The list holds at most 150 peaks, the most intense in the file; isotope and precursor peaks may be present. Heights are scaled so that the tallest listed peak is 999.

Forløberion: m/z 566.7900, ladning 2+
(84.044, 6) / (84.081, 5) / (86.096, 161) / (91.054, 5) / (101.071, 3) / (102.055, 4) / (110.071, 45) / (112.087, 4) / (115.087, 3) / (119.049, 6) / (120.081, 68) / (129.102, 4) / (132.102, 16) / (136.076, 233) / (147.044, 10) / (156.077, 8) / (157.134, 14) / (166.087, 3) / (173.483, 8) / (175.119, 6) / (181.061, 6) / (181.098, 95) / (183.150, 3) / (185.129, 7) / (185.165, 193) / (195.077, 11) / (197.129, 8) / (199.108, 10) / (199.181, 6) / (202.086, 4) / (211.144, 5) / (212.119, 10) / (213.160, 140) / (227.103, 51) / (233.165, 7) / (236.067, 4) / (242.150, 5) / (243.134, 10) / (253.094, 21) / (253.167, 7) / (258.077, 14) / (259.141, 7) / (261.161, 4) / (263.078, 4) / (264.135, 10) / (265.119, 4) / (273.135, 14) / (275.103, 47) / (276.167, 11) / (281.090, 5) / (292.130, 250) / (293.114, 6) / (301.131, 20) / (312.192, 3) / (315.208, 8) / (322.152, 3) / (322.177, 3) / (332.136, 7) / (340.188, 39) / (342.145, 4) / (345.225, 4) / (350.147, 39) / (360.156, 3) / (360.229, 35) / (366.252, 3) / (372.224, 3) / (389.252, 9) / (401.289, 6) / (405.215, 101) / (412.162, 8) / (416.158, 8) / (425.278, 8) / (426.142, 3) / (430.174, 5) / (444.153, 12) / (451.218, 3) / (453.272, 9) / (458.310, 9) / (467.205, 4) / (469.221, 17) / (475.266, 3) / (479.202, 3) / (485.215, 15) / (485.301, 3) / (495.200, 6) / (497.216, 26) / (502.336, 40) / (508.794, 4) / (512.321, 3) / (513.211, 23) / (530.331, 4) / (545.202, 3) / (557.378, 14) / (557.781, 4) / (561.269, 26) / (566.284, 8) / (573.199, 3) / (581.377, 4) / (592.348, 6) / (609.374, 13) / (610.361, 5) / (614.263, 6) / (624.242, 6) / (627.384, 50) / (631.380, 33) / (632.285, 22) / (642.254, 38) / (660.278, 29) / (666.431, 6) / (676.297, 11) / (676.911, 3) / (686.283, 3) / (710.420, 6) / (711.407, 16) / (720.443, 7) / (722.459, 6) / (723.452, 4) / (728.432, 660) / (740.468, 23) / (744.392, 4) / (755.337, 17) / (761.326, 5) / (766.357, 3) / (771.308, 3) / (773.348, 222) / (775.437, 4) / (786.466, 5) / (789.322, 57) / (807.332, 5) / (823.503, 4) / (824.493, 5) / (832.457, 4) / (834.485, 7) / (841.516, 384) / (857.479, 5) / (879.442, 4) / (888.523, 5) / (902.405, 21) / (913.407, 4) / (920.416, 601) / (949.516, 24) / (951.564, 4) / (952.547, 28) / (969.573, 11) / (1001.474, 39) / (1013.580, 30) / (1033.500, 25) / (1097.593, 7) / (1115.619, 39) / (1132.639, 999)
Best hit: VIFPDHYEI
Confidence in the match: 0.99
Other contenders: none found
Mass error: +4.8 ppm
Cleavages seen: 6 of 8
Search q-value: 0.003
Protein's organism: Homo sapiens
Neutral mass: 1131.565 Da
Ions assigned:
84.044,immonium E-H2O
86.096,immonium L/I
102.055,immonium E
110.071,immonium H
120.081,immonium F
132.102,y1
136.076,immonium Y
185.165,a2
213.160,b2
243.134,y2-H2O
350.147,int(PDH)
360.156,int(FPD)
360.229,b3
412.162,int(HYE-H2O)
416.158,int(DHY)
430.174,int(HYE)
497.216,int(FPDH)
513.211,int(PDHY)
545.202,int(DHYE)
557.781,precursor-H2O++
561.269,y4
642.254,int(PDHYE)
676.297,y5
755.337,y6-H2O
773.348,y6
902.405,y7-H2O
920.416,y7
1001.474,b8
1033.500,y8
Further peaks fit a co-eluting peptide: YQLPEILRT [z=2] - y2 276.167, b2 292.130, y3 389.252, b3 405.215, y4 502.336, y5 631.380, y6 728.432, b6 744.392, y7 841.516, b7 857.479, y8 969.573, b8 1013.580

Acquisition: The specimen is from Homo sapiens. Conditions of this sample: run type: fraction series; strain: SK-N-MC expressing HLA-A*02:01; material: cells; health: Ewing sarcoma; treatment: untreated; extract: HLA class I peptides (bb7.2 immunoprecipitation); fraction: 6. Protease treatment was omitted before the peptides were measured. Spectrometer: Orbitrap Fusion.